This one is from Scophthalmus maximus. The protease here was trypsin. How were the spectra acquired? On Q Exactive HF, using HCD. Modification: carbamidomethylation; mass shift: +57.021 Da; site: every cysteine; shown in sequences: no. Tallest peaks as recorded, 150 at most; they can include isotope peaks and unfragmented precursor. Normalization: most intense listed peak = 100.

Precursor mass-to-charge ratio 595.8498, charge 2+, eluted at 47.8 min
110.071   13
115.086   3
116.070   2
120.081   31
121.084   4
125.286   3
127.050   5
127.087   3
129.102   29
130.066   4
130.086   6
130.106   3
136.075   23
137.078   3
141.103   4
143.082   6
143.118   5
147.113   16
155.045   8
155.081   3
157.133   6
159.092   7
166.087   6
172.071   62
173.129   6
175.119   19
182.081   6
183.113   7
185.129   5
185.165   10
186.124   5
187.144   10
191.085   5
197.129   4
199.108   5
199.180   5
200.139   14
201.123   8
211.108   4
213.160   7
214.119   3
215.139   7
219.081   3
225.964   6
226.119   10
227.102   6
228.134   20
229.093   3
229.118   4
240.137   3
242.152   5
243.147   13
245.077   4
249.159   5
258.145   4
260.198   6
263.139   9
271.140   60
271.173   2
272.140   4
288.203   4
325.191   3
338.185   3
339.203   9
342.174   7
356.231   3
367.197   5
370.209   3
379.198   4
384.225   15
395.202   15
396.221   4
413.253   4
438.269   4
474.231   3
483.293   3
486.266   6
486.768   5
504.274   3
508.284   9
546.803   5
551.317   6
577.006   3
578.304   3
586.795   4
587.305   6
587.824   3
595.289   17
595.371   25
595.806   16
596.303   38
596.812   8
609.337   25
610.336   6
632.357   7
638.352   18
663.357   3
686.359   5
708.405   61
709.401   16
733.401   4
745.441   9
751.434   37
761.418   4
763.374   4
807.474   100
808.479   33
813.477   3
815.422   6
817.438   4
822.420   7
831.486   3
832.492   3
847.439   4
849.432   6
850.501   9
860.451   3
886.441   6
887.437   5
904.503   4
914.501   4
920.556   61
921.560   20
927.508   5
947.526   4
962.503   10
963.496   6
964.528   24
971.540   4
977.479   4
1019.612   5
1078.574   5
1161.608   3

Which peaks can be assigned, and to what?
136.075 -> immonium Y, 137.078 -> immonium Y iso1, 155.045 -> b2-NH3, 172.071 -> b2, 173.129 -> int. VT-CO, 175.119 -> y1, 183.113 -> int. VT-H2O, 185.165 -> int. VI-CO, 186.124 -> int. NV-CO, 187.144 -> int. TL-CO, 197.129 -> int. TL-H2O, 201.123 -> int. VT, 213.160 -> int. VI, 214.119 -> int. NV, 215.139 -> int. TL, 243.147 -> a3, 271.140 -> b3, 338.185 -> y2, 356.231 -> a4, 367.197 -> b4-NH3, 384.225 -> b4, 395.202 -> y3, 483.293 -> b5, 508.284 -> y4, 609.337 -> y5, 610.336 -> y5 iso1, 708.405 -> y6, 807.474 -> y7, 808.479 -> y7 iso1, 920.556 -> y8, 921.560 -> y8 iso1

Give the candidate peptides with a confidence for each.
GNVIVVTLGYR, firm

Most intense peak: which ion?
The peak at m/z 807.474 is assigned to y7, which represents the last 7 residues (VVTLGYR), charge 1+.

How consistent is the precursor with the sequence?
m/z calculated: 595.8482. Resulting error: +2.6 ppm.

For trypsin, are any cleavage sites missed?
The peptide contains none.